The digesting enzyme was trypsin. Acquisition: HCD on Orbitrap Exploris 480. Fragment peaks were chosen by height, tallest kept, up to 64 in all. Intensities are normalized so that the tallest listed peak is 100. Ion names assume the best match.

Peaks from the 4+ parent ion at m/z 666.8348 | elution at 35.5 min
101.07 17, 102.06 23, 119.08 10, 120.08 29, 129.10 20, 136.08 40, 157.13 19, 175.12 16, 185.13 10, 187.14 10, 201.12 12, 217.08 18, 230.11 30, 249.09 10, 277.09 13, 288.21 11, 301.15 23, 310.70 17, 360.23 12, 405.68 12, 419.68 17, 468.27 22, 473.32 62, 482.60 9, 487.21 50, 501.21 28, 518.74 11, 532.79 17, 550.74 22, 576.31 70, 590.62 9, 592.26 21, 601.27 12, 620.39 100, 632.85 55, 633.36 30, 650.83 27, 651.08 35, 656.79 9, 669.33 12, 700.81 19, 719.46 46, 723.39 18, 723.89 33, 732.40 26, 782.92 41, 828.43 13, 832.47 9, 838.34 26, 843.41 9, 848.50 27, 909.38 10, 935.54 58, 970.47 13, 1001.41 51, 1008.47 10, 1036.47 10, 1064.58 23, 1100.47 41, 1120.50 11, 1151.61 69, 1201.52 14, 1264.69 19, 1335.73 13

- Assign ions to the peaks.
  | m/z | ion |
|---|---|
| 101.07 | imm(Q) |
| 102.06 | imm(E) |
| 120.08 | imm(F) |
| 136.08 | imm(Y) |
| 157.13 | internal-AL-CO |
| 175.12 | y1 |
| 185.13 | internal-AL |
| 201.12 | internal-VT |
| 217.08 | internal-SE |
| 230.11 | internal-TQ |
| 249.09 | a2 |
| 277.09 | b2 |
| 288.21 | y2 |
| 301.15 | internal-TQA |
| 310.70 | y5++ |
| 360.23 | y6++ |
| 419.68 | b6++ |
| 468.27 | y8++ |
| 473.32 | y4 |
| 501.21 | b7++ |
| 532.79 | y9++ |
| 550.74 | b8++ |
| 576.31 | y10++ |
| 592.26 | b9-H2O++ |
| 601.27 | b9++ |
| 620.39 | y5 |
| 632.85 | y11++ |
| 650.83 | prec-CH4SO++++ |
| 651.08 | prec-CH4SO++++ 13C |
| 656.79 | b10-NH3++ |
| 700.81 | b11++ |
| 719.46 | y6 |
| 723.39 | y13-H2O++ |
| 723.89 | y13-NH3++ |
| 732.40 | y13++ |
| 782.92 | y14++ |
| 838.34 | b6 |
| 848.50 | y7 |
| 935.54 | y8 |
| 1001.41 | b7 |
| 1036.47 | b8-CH4SO |
| 1064.58 | y9 |
| 1100.47 | b8 |
| 1151.61 | y10 |
| 1201.52 | b9 |
| 1264.69 | y11 |
| 1335.73 | y12 |

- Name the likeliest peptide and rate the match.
  M(+15.99)EEERFYVTQALSESEVFGKLR (high, 99%)

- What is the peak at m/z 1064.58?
  The annotation at m/z 1064.58 is y9, which stands for the last 9 residues (ESEVFGKLR), charge 1+.

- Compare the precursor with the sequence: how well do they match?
  Since the calculated m/z is 666.8298, the error works out to +7.5 ppm.

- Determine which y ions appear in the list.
  y1, y2, y4, y5, y6, y7, y8, y9, y10, y11, y12, y13 and y14.

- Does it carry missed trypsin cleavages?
  Yes: after R5 and K20 (2 in all).